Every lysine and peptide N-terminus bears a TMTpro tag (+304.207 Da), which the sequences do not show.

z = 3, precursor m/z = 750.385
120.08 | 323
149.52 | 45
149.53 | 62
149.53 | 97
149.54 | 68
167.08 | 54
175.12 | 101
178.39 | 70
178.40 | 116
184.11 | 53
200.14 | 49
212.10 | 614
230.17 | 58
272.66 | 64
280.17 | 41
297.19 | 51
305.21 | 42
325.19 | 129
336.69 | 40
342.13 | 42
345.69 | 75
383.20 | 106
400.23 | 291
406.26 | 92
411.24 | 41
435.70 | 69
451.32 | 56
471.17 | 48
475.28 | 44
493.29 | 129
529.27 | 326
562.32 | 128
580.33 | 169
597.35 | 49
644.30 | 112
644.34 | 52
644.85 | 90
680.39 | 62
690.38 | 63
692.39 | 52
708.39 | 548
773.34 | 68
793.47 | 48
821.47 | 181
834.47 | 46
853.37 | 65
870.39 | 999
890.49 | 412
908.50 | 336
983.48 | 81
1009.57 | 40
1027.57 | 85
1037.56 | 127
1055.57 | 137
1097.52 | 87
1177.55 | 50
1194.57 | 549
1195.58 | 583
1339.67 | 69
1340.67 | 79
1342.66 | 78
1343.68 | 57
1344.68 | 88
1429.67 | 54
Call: TSSQLSFPNIPEDEPQR, probability 0.99
Monoisotopic mass: 2248.1296 Da; Share of listed intensity explained: 81%; Protein's organism: Saccharomyces cerevisiae; Neutral mass: 2248.133 Da; Order not fixed by the main ion series: P15-Q16
Explained peaks: 120.08: imm F, 175.12: y1, 184.11: internal PN-CO, 212.10: internal PN, 305.21: tag ion, 325.19: internal PNI, 342.13: internal PED, 383.20: y3-NH3, 400.23: y3, 406.26: b1, 435.70: y7(2+), 471.17: internal PEDE, 475.28: b2-H2O, 493.29: b2, 529.27: y4, 562.32: b3-H2O, 580.33: b3, 644.30: y5, 680.39: a4, 690.38: b4-H2O, 708.39: b4, 773.34: y6, 793.47: a5, 821.47: b5, 853.37: y7-NH3, 870.39: y7, 890.49: b6-H2O, 908.50: b6, 983.48: y8, 1027.57: a7, 1037.56: b7-H2O, 1055.57: b7, 1097.52: y9, 1177.55: y10-NH3, 1194.57: y10, 1195.58: y10+i

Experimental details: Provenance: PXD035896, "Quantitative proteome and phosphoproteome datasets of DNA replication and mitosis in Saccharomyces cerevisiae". The sample was obtained from Saccharomyces cerevisiae. Recorded for this sample: strain: W303; material: cells; genotype: wild type; medium: YEPD (yeast extract, peptone, glucose); method: TMT isobaric labelling. Peptides were produced with trypsin as the protease. Tandem mass spectra were obtained by HCD.